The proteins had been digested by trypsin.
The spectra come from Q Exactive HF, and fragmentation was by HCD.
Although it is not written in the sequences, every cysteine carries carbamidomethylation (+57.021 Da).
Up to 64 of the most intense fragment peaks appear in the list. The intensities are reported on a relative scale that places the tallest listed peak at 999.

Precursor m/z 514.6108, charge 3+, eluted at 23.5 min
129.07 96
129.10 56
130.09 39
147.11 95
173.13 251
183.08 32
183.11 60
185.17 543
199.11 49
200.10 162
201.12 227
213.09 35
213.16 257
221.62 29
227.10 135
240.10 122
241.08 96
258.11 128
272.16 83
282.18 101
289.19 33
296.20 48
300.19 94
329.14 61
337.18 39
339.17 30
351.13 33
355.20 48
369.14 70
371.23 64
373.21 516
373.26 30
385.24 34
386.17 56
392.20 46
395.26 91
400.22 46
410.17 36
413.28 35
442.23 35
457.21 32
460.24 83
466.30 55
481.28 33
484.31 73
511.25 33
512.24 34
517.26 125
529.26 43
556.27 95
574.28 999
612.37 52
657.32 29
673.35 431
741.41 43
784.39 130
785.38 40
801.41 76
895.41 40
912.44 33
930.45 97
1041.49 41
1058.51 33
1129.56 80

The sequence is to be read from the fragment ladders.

Converting the precursor at m/z 514.6108 (3+) to neutral mass gives 1540.811 Da.

y ladder (C-terminus first), start = water + proton (19.018):
y1 147.11: +128.09 = K
y3 373.21: +226.10 = a gap that fits E + P (order open)
y4 460.24: +87.03 = S
y5 517.26: +57.02 = G
y6 574.28: +57.02 = G
y7 673.35: +99.07 = V
y8 801.41: +128.06 = Q
y9 930.45: +129.04 = E
y10 1058.51: +128.06 = Q
Delta (MH+ - last y): 483.31 = a gap of unknown composition

Starting from a proton (1.007), the b series reads from the N-terminus:
b2 213.16: +212.15 = a gap that fits L/I + V (order open)
b3 300.19: +87.03 = S
b4 413.28: +113.09 = L/I
b5 484.31: +71.03 = A
b6 612.37: +128.06 = Q
b7 741.41: +129.04 = E

Sequence with mass gaps: <212.15>SLAQEQVGGS<226.10>K. Each L may be isoleucine.

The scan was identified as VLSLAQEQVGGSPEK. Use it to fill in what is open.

212.15: VL, 212.152 by calculation
226.10: PE, 226.095 by calculation
Calculated mass 1540.810 Da; observed 1540.811 Da.

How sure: almost certain
Fragment ions: y1 (147.11), y3 (373.21), y4 (460.24), y5 (517.26), y6 (574.28), y7 (673.35), y7^2+ (337.18), y8 (801.41), y9 (930.45), y10 (1058.51), b2 (213.16), b3 (300.19), b4 (413.28), b5 (484.31), b6 (612.37), b7 (741.41), y1-H2O (129.10), y1-NH3 (130.09), y3-H2O (355.20), y4-H2O (442.23), y4-H2O^2+ (221.62), y6-H2O (556.27), y8-NH3 (784.39), y8-H2O^2+ (392.20), y9-H2O (912.44), y10-NH3 (1041.49), b3-H2O (282.18), b4-H2O (395.26), b5-H2O (466.30), a2 (185.17), int LS-CO (173.13), int LS-H2O (183.11), int PE-CO (199.11), int AQ (200.10), int LS (201.12), int PE (227.10), int QE-H2O (240.10), int QE (258.11), int SLA (272.16), int AQE (329.14), int QEQ (386.17), int SLAQ (400.22), int AQEQ (457.21)